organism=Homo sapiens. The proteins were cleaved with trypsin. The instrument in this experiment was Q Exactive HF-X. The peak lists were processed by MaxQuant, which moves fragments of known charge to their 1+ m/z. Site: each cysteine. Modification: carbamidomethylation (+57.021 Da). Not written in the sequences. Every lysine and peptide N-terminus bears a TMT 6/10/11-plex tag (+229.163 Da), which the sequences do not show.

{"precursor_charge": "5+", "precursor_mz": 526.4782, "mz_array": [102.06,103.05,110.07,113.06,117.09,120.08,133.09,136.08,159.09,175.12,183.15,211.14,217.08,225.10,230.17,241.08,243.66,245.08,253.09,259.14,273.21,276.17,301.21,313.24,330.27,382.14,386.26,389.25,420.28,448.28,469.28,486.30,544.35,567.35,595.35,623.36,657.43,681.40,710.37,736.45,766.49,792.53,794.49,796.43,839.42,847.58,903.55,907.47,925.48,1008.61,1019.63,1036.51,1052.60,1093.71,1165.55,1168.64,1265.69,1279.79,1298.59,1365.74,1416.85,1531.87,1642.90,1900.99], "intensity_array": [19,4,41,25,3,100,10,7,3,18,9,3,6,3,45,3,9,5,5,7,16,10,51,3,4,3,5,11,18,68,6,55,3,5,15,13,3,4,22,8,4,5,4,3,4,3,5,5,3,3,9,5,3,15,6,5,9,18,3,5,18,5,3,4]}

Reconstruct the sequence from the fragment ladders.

Taking the precursor at m/z 526.4782 with its charge of 5+, we get a neutral mass of 2627.355 Da.

From the C-terminus, the y series, with water plus one proton (19.018) as its origin:
y1 175.12: +156.10 = R
y2 276.17: +101.05 = T
y3 389.25: +113.08 = L/I
y4 486.30: +97.05 = P
y5 623.36: +137.06 = H
y6 736.45: +113.09 = L/I
y7 1093.71: +357.26 = K(+229.16)
y8 1279.79: +186.08 = W
y9 1416.85: +137.06 = H
y10 1531.87: +115.02 = D
Delta (MH+ - last y): 1096.49 = a gap, not read here

The b series is read from the N-terminus and starts from a proton (1.007):
b1 301.21: +300.20 = A with the terminal +229.16
b2 448.28: +147.07 = F
b3 595.35: +147.07 = F
b4 710.37: +115.02 = D
b5 839.42: +129.05 = E

Between the cleavages of b 839.42 and y 1531.87, by the precursor mass: 258.08 = perhaps E + E

Combined: AFFDE<gap 258.08>DHWKLHPLTR. These steps give only the mass of each gap. Mass does not tell L from I, so L stands for either.

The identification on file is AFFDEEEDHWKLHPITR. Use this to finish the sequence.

258.08 Da is EE, whose residues add up to 258.085.
Calculated mass 2627.354 Da; observed 2627.355 Da.

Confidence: 99%
Peak labels:
- 175.12: y1+
- 276.17: y2+
- 389.25: y3+
- 486.30: y4+
- 243.66: y4++
- 623.36: y5+
- 736.45: y6+
- 1093.71: y7+
- 1279.79: y8+
- 1416.85: y9+
- 1531.87: y10+
- 301.21: b1+
- 448.28: b2+
- 595.35: b3+
- 710.37: b4+
- 839.42: b5+
- 259.14: y2-NH3+
- 469.28: y4-NH3+
- 1642.90: y11-H2O+
- 1900.99: y13-H2O+
- 273.21: a1+
- 420.28: a2+
- 567.35: a3+
- 183.15: internal-PI-CO
- 211.14: internal-PI
- 217.08: internal-DE-CO
- 225.10: internal-DH-CO
- 245.08: internal-DE
- 253.09: internal-DH
- 382.14: internal-EDH
- 544.35: internal-WK
- 657.43: internal-WKL
- 681.40: internal-HWK
- 794.49: internal-HWKL
- 796.43: internal-DHWK
- 102.06: E immonium
- 110.07: H immonium
- 120.08: F immonium
- 159.09: W immonium
- 230.17: intact tag